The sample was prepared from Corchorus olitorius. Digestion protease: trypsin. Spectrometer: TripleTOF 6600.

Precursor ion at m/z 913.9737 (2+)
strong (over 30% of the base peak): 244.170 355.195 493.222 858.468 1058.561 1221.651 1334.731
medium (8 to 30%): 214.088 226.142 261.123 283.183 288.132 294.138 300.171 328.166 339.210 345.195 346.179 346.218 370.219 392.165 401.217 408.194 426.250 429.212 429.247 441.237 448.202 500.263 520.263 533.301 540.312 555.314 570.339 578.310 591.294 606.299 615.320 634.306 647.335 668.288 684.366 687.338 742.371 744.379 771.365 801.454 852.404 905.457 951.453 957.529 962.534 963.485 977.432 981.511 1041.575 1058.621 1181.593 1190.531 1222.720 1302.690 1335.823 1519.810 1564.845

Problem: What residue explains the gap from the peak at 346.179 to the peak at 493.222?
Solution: The gap equals 147.043 and corresponds to methionine (M) with oxidation, which has a residue mass of 147.035.

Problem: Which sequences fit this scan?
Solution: TPFM(ox)LYTVGPLAFEPK
Assignment confidence: 99%

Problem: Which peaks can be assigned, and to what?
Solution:
  244.170 y2
  520.263 y4
  591.294 y5
  801.454 y7
  858.468 y8
  957.529 y9
  1058.561 y10
  1221.651 y11
  1334.731 y12
  346.179 b3
  493.222 b4
  606.299 b5
  355.195 y3-H2O
  1041.575 y10-NH3
  1564.845 y14-CH4SO
  328.166 b3-H2O
  429.212 b4-CH4SO
  852.404 b7-H2O
  951.453 b8-H2O
  905.457 prec-NH3²⁺
  261.123 M(ox)L internal
  392.165 PFM(ox) internal
  408.194 FM(ox)L internal
  429.247 PLAF internal

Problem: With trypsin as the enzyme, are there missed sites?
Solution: No missed sites.

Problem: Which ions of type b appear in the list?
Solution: b3, b4 and b5.